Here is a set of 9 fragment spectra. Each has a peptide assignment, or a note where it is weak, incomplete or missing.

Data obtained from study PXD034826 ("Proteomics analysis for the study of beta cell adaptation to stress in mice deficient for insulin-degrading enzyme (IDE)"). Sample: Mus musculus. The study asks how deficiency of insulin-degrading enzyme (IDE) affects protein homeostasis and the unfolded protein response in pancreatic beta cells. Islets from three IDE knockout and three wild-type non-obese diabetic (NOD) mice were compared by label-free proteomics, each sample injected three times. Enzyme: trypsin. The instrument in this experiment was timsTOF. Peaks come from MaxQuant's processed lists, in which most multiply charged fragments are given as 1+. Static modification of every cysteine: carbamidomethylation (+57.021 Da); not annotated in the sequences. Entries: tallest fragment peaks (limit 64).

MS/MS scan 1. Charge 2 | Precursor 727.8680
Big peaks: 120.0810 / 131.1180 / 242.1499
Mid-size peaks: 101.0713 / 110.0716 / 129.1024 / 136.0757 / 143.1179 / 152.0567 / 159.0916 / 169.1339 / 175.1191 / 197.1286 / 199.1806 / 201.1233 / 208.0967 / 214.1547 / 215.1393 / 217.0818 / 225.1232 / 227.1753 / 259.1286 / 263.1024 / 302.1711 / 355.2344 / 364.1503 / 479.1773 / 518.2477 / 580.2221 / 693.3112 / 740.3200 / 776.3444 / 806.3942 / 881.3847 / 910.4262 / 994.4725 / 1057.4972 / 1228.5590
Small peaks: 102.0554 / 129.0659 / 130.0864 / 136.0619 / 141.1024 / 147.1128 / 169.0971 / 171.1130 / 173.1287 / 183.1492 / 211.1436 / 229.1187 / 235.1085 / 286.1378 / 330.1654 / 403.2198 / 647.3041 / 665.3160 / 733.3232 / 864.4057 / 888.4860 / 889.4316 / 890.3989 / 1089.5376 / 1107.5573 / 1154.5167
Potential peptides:
1) LIGNFGLSFDESR [75%]
2) something unlisted [25%]
Ion assignments: 120.0810 (immonium F), 199.1806 (a2), 1228.5590 (y11), 910.4262 (y8), 227.1753 (b2), 740.3200 (y6), 175.1191 (y1), 1057.4972 (y9), 102.0554 (immonium E), 1154.5167 (y10-NH3)

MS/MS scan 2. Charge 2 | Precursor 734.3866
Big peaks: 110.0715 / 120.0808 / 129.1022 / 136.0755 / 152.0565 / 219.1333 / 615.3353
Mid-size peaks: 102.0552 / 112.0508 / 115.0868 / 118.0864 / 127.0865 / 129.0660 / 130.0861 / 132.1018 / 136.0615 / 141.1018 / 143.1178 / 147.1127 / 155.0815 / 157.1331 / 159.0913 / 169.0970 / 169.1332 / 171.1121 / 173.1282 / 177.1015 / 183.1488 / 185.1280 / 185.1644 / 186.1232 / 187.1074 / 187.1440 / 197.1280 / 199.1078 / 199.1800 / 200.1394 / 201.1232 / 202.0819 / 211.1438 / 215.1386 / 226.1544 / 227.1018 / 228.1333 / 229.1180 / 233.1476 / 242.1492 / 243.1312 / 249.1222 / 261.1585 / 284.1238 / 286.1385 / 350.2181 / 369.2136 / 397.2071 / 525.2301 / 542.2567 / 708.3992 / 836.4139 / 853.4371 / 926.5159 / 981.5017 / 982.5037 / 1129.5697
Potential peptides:
1) NSSGPVPTLPEGITV [85%]
2) something unlisted [15%]
Ion assignments: 219.1333 (y2), 615.3353 (y6), 201.1232 (y2-H2O), 102.0552 (immonium E), 202.0819 (b2), 926.5159 (y9), 118.0864 (y1), 525.2301 (b6-NH3), 836.4139 (b9-NH3), 853.4371 (b9), 542.2567 (b6)

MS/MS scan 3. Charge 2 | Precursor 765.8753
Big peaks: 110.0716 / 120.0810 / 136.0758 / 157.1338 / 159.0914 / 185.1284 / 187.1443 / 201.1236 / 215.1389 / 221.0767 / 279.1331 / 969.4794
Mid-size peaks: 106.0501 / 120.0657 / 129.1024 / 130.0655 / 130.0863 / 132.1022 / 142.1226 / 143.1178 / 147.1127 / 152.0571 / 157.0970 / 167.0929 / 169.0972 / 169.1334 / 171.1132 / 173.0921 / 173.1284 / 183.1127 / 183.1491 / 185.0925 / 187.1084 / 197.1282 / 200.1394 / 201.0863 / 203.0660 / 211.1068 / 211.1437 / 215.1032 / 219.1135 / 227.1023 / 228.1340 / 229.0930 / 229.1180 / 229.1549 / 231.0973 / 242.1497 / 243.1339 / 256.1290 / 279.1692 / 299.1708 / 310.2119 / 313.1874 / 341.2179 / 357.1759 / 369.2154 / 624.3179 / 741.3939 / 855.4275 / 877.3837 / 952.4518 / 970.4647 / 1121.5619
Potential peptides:
1) SPAISWVNNLEVDS [99%]
Ion assignments: 159.0914 (immonium W), 969.4794 (b9), 221.0767 (y2), 256.1290 (b3), 203.0660 (y2-H2O), 228.1340 (a3), 624.3179 (b6-H2O), 185.0925 (b2), 369.2154 (b4), 952.4518 (b9-NH3), 157.0970 (a2), 357.1759 (int. NLE), 106.0501 (y1), 341.2179 (a4), 741.3939 (b7)

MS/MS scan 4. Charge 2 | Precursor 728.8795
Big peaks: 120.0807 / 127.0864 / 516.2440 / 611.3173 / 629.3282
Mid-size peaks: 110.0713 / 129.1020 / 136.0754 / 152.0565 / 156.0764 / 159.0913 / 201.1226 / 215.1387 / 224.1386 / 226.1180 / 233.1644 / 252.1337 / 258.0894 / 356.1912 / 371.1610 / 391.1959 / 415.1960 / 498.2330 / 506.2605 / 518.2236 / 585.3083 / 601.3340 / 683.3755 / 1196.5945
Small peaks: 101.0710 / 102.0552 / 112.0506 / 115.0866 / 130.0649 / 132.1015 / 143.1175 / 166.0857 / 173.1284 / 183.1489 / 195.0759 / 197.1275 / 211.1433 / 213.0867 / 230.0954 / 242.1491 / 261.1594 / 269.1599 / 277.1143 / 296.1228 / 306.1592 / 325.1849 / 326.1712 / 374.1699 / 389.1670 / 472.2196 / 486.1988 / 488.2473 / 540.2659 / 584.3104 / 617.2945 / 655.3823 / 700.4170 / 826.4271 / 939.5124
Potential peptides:
1) LFPCLDELISIH [80%]
2) something unlisted [20%]
Ion assignments: 120.0807 (immonium F), 156.0764 (y1), 1196.5945 (y10), 233.1644 (a2), 110.0713 (immonium H), 356.1912 (y3), 939.5124 (y8), 826.4271 (y7), 102.0552 (immonium E), 261.1594 (b2), 269.1599 (y2)

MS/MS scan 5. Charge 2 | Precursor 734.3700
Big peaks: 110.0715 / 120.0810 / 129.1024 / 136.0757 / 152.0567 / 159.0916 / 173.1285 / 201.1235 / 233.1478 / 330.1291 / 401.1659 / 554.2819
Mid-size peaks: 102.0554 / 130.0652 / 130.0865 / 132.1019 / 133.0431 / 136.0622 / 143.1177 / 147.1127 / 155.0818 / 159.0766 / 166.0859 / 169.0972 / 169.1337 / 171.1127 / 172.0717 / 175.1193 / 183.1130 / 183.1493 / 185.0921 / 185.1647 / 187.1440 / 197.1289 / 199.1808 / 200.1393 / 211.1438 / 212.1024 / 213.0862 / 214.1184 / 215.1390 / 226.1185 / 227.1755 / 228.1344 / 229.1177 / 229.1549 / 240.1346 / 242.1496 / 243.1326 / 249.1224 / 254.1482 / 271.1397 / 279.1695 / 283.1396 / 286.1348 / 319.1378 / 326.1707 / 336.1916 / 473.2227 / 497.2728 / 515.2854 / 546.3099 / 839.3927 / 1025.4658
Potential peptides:
1) VNGEPLDLDPGQTL [75%]
2) something unlisted [25%]
Ion assignments: 233.1478 (y2), 132.1019 (y1), 215.1390 (y2-H2O), 515.2854 (y5), 214.1184 (b2), 102.0554 (immonium E), 271.1397 (b3), 497.2728 (y5-H2O)

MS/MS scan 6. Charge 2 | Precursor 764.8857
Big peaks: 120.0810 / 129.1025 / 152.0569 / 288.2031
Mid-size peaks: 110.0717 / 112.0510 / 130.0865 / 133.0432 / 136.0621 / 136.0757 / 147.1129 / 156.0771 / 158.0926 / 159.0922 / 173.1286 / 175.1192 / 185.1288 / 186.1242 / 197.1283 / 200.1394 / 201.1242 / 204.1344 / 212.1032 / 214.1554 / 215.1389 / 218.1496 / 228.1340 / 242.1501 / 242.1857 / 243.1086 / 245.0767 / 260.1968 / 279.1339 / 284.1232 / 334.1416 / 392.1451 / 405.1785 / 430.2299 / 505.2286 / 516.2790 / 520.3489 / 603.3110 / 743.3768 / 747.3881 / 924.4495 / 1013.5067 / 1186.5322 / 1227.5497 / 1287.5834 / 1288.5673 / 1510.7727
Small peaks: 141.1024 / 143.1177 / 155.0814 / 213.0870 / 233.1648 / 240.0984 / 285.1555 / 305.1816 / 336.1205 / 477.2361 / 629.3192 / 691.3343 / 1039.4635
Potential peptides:
1) KLTFDSSFSPNTGK [99%]
Ion assignments: 129.1025 (y1-H2O), 120.0810 (immonium F), 147.1129 (y1), 516.2790 (y5), 130.0865 (y1-NH3), 1287.5834 (y12), 242.1857 (b2), 924.4495 (y9), 204.1344 (y2), 1013.5067 (b9), 603.3110 (y6), 186.1242 (y2-H2O), 1186.5322 (y11), 305.1816 (y3), 477.2361 (int. LTFD), 1039.4635 (y10)

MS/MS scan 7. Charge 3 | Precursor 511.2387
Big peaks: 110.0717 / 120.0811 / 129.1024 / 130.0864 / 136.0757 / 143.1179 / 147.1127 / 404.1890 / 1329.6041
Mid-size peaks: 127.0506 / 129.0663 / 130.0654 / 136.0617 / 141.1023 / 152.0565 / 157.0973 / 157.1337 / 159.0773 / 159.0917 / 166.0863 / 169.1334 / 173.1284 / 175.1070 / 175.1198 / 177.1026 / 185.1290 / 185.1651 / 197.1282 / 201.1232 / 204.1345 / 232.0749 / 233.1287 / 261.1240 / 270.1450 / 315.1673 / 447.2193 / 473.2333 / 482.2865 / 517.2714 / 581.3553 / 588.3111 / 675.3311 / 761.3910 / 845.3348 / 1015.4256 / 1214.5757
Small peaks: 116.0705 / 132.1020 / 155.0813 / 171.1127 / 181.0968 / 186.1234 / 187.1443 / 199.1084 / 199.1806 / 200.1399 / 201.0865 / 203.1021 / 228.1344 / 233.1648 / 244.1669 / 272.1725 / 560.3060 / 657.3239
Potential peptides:
1) TTDGVYEGVAIGGDR and a sodium ion in place of a proton (+21.982 Da), position not fixed by the fragments [90%]
Ion assignments: 404.1890 (y4), 136.0757 (immonium Y), 1329.6041 (y13), 1214.5757 (y12), 175.1198 (y1), 588.3111 (y6), 517.2714 (y5), 845.3348 (b8), 1015.4256 (b10), 175.1070 (a2), 228.1344 (int. GVA), 203.1021 (b2)

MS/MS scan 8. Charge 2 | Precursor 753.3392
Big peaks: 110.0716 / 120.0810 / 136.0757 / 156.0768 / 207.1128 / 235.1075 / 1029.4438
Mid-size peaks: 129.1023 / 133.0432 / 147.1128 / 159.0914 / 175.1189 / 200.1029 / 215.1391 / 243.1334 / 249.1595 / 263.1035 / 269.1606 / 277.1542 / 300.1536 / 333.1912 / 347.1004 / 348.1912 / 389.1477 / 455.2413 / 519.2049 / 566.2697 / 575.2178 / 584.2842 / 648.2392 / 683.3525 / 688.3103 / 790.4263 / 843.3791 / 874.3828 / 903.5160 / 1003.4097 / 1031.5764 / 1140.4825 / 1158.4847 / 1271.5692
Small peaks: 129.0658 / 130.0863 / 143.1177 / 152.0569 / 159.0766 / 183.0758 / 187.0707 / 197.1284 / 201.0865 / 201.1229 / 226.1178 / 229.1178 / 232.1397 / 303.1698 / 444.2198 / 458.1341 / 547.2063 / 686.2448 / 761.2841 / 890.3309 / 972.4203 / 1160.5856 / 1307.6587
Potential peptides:
1) AYLEGECVEWLH [99%]
Ion assignments: 235.1075 (b2), 207.1128 (a2), 136.0757 (immonium Y), 156.0768 (y1), 1029.4438 (y8), 110.0716 (immonium H), 1158.4847 (y9), 215.1391 (int. LE-CO), 243.1334 (int. LE), 455.2413 (y3), 348.1912 (b3), 269.1606 (y2), 584.2842 (y4), 159.0914 (immonium W), 249.1595 (int. YL-CO), 843.3791 (y6), 1271.5692 (y10), 1140.4825 (y9-H2O), 683.3525 (y5), 277.1542 (int. YL), 389.1477 (int. ECV), 133.0432 (immonium C(cam)), 347.1004 (int. GEC), 566.2697 (y4-H2O), 300.1536 (int. LEG), 187.0707 (int. EG), 229.1178 (int. VE), 159.0766 (int. EG-CO), 201.1229 (int. VE-CO), 972.4203 (y7)

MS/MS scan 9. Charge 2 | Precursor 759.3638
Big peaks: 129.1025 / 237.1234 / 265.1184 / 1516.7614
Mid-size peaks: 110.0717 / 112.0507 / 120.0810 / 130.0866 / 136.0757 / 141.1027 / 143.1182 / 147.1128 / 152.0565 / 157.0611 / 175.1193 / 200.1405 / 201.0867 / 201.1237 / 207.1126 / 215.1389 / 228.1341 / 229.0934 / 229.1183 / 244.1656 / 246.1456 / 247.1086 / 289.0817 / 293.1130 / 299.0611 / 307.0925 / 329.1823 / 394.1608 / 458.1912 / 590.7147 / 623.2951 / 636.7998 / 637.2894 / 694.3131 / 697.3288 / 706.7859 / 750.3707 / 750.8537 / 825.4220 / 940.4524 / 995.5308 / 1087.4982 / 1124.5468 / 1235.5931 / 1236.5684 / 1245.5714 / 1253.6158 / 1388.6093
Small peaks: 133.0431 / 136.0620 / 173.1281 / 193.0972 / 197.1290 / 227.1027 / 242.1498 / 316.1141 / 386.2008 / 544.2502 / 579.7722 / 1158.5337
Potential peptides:
1) TYEEGLKHEANNL [99%]
Ion assignments: 237.1234 (a2), 265.1184 (b2), 136.0757 (immonium Y), 229.1183 (y2-NH3), 1253.6158 (y11), 247.1086 (b2-H2O), 110.0717 (immonium H), 750.3707 (precursor-H2O 2+), 394.1608 (b3), 995.5308 (y9), 293.1130 (int. YE), 246.1456 (y2), 1235.5931 (y11-H2O), 201.0867 (int. EA), 697.3288 (y6), 825.4220 (y7), 229.0934 (int. NN), 636.7998 (b11 2+), 940.4524 (b8-H2O), 750.8537 (precursor-NH3 2+), 1236.5684 (y11-NH3), 1087.4982 (b9), 228.1341 (y2-H2O), 316.1141 (int. EEG), 1158.5337 (b10), 579.7722 (b10 2+), 544.2502 (b9 2+)